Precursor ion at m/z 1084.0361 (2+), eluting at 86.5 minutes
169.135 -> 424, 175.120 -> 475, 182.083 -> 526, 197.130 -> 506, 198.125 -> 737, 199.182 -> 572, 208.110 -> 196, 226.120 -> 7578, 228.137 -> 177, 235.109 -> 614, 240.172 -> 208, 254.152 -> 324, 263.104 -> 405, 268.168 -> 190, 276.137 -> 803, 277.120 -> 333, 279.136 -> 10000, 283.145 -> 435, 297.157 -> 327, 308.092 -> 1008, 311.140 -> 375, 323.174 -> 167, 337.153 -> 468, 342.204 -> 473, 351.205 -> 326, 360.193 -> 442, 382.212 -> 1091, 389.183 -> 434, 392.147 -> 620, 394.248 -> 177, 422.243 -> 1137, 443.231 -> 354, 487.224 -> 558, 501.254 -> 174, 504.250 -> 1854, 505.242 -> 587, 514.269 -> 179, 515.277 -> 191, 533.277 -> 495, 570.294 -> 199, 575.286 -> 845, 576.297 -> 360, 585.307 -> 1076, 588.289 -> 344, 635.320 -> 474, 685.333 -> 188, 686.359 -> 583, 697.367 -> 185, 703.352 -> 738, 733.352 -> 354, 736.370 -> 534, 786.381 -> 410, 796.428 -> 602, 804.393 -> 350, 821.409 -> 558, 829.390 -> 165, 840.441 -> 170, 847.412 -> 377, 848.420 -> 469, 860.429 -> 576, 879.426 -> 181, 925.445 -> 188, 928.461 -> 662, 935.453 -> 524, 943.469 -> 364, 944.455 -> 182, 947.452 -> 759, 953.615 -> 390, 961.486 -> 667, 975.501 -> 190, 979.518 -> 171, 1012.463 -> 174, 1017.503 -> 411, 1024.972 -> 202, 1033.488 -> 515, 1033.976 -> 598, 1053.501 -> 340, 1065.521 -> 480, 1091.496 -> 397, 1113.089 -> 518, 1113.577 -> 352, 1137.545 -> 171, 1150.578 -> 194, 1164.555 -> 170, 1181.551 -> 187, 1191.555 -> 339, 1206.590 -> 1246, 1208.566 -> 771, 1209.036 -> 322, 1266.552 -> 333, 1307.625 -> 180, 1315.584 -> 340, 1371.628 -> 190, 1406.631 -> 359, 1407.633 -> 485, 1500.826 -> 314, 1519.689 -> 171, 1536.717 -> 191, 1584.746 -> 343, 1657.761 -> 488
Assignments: y1 = 182.083; y2 = 279.136; y4 = 504.250; y5 = 575.286; y11 = 1206.590; y12 = 1307.625; b2 = 276.137; b4 = 501.254; b6 = 697.367; b7 = 860.429; b8 = 961.486; y3-H2O = 389.183; y4-NH3 = 487.224; b8-H2O = 943.469; b8-NH3 = 944.455; internal-PGV = 254.152; internal-APQ = 297.157; internal-PQP = 323.174; internal-PVY = 360.193; internal-PGVQ = 382.212; internal-PQPV = 422.243; internal-PQPVY = 585.307; internal-PQPVYT = 686.359
Rank 1: FQPQPVYTPGVQSYAPQPY (high)
Modified residues: none | Chemical formula: C103H143N23O29 | Precursor mass error: +7.1 ppm | Bond coverage: 9 of 18 | Protein match: Cuticular protein, putative (8028330, B7PDK2) | Location: 32-50 | Species: Ixodes scapularis | Precursor neutral mass: 2166.058 Da | Peptide ends: one end was not made by the enzyme | Order taken from the database: F1-Q2, P3-Q4, P5-V6, P9-Y14, P16-Q17

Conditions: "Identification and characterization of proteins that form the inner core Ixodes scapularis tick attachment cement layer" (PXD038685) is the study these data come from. The study's record names Ixodes scapularis and Oryctolagus cuniculus. The study identifies proteins forming the inner core layer of Ixodes scapularis attachment cement, aiming to find targets whose disruption would prevent tick feeding. Cement was isolated by laser-capture microdissection from cryosections of rabbit skin biopsies at sites where adult female ticks had been attached for 6 h or 24 h, and proteins were identified by LC-MS/MS, with unfed tick mouthparts used for comparison. Sample conditions: extract: urea protein extract, trypsin digest. The peptides result from digestion with trypsin. Data acquired on Q Exactive HF.